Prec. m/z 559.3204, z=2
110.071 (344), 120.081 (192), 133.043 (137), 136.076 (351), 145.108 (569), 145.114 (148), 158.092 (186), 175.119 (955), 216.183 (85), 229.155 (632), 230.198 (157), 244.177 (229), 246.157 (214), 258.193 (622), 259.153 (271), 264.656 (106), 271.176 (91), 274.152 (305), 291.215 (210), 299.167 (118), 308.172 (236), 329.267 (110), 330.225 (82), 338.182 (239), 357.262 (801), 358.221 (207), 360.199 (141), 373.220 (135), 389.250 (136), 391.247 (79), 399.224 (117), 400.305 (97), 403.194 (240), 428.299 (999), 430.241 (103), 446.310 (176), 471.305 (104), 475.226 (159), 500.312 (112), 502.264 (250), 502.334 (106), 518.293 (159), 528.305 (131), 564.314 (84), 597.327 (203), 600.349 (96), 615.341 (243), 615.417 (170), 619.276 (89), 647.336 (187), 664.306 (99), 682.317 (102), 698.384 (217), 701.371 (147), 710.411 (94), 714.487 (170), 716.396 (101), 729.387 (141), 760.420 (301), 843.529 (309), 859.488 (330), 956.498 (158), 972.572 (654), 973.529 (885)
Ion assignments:
- 175.119: y1 +R
- 389.250: y3 +LT
- 518.293: y4 +E
- 647.336: y5 +E
- 760.420: y6 +I
- 859.488: y7 +V
- 259.153: b1 +(+144.10)-N
- 358.221: b2 +V
- 471.305: b3 +I
- 600.349: b4 +E
- 729.387: b5 +E
- 158.092: y1-NH3
- 330.225: a2
- 145.108: whole tag
Top hit: (+144.10)-NVIEELTR
Confidence in the match: 99%
Calculated mass: 1116.6261 Da | Species: Mus musculus | Observed mass: 1116.626 Da

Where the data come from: Material from Mus musculus was analysed. Recorded for this sample: material: sperm; itraq mix: Cmtm4 knockout and wild type. Peptides were generated by digestion with trypsin. Acquisition instrument: Q Exactive.